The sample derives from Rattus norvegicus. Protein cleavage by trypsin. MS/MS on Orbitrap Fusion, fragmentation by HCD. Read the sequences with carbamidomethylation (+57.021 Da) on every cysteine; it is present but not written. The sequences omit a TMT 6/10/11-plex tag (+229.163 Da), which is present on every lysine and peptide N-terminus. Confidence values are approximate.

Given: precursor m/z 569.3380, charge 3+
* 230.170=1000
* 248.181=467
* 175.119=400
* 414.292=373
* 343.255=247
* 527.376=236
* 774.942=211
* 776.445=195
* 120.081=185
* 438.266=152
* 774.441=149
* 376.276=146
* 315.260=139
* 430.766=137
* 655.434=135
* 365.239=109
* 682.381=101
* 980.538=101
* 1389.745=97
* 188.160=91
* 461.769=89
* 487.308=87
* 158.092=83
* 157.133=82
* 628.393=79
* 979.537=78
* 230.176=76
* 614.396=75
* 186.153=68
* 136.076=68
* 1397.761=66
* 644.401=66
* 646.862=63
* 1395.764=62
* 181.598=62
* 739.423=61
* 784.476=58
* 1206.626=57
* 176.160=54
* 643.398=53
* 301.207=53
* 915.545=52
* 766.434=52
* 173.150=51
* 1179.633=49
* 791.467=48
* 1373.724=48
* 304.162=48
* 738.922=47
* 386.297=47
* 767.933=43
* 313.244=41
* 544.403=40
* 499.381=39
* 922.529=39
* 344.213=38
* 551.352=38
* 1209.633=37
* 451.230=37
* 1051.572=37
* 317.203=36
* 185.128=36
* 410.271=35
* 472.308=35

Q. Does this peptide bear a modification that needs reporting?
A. No, there is none to report.

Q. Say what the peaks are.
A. 175.119 is y1, 304.162 is y2, 451.230 is y3, 922.529 is y5, 461.769 is y5^2, 1051.572 is y6, 1179.633 is y7, 646.862 is y8^2, 682.381 is y9^2, 343.255 is b1, 414.292 is b2, 527.376 is b3, 655.434 is b4, 784.476 is b5, 628.393 is b7^2, 158.092 is y1-17, 791.467 is y4-17, 315.260 is a1, 386.297 is a2, 499.381 is a3, 120.081 is immonium F, 230.170 is cleaved tag

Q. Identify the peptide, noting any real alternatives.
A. LALQENKFER
Confidence: 0.99